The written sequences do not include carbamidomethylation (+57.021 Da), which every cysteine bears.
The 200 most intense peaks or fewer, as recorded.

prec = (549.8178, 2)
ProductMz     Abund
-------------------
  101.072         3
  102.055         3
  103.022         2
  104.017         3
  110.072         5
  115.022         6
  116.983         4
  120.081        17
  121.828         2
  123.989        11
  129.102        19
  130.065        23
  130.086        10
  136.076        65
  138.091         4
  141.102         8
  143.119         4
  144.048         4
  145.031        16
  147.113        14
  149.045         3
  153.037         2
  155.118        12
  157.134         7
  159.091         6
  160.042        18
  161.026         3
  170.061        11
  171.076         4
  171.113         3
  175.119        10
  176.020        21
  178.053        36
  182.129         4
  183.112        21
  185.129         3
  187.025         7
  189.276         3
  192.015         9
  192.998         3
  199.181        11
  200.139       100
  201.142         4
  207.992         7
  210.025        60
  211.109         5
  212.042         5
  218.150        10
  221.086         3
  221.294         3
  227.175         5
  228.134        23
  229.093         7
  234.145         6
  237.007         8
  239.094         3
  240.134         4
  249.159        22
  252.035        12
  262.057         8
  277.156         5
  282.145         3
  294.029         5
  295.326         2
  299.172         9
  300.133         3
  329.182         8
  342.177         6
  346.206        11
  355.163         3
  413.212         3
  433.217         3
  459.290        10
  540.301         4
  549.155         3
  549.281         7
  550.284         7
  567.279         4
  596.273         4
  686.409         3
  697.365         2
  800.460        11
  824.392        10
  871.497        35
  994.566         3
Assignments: Imm-Q 101.07; y1-H2O+ 129.10; y1-NH3+ 130.09; y1+ 147.11; a2+ 200.14; a2+ isotope 201.14; b2-NH3+ 211.11; y2+ 218.15; b2+ 228.13; b3-NH3+ 282.15; b3+ 299.17; y3-NH3+ 329.18; int NNL 342.18; y3+ 346.21; b4+ 413.21; y4+ 459.29; y6+ 686.41; y7+ 800.46; y8+ 871.50
Top hit: NLANNLLQAK
Assignment confidence: 0.99
Elemental formula: C47H83N15O15
Calculated mass: 1097.6193 Da
Error: +1.6 ppm
Bond coverage: 7 of 9

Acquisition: Peptides were produced with trypsin as the protease. The instrument used was Orbitrap Fusion. Fragment m/z values are singly charged equivalents where a charge could be assigned, and as recorded otherwise.